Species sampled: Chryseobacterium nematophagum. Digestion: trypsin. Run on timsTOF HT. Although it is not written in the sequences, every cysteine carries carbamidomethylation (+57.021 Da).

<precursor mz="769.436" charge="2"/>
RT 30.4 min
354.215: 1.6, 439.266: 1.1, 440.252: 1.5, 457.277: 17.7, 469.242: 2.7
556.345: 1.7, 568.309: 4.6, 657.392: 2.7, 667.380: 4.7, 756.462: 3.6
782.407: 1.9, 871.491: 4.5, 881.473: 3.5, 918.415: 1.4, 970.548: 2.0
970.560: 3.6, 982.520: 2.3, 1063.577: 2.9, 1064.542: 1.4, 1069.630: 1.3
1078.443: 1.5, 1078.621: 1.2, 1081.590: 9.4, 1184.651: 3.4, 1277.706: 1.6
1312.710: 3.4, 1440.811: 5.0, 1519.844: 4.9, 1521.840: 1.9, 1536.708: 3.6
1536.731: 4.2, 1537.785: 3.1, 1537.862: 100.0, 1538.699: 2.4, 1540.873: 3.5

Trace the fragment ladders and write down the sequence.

Precursor (2+) at m/z 769.436: neutral mass 1536.857 Da.

For the y series, read from the C-terminus and start from water plus a proton (19.018):
y(n) 457.277: +438.259 = a gap that this step does not resolve
y(n) 556.345: +99.068 = V
y(n) 657.392: +101.047 = T
y(n) 756.462: +99.070 = V
y(n) 871.491: +115.029 = D
y(n) 970.560: +99.069 = V
y(n) 1069.630: +99.070 = V
y(n) 1184.651: +115.021 = D
y(n) 1312.710: +128.059 = Q
y(n) 1440.811: +128.101 = K
Delta mass, final y ion to intact peptide (MH+): 97.05 = P

b ions, from the N-terminus, starting at a proton (1.007):
b(n) 354.215: +353.208 = a gap that this step does not resolve
b(n) 469.242: +115.027 = D
b(n) 568.309: +99.067 = V
b(n) 667.380: +99.071 = V
b(n) 782.407: +115.027 = D
b(n) 881.473: +99.066 = V
b(n) 982.520: +101.047 = T
b(n) 1081.590: +99.070 = V
b(n) 1277.706: +196.116 = a gap, perhaps P + V
Subtract the last b ion from the whole peptide (MH+, less water): 242.15 = a gap, perhaps K + N

Combined: PKQDVVDVTV[196.116][242.15]. These steps give only the mass of each gap.

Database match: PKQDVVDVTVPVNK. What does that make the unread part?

PV weighs 196.121, for the gap of 196.116.
NK weighs 242.138, for the gap of 242.15.
The peptide's calculated mass is 1536.851 Da.

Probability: 99%
Peak identities:
1537.862  p
457.277  y(4)
1081.590  b(10)
1440.811  y(13)
667.380  b(6)
568.309  b(5)
871.491  y(8)
970.560  y(9)
756.462  y(7)
881.473  b(8)
1312.710  y(12)
1184.651  y(11)
1063.577  b(10)-H2O
657.392  y(6)
469.242  b(4)
982.520  b(9)
782.407  b(7)
556.345  y(5)
1277.706  b(12)
354.215  b(3)
440.252  y(4)-NH3
1069.630  y(10)
439.266  y(4)-H2O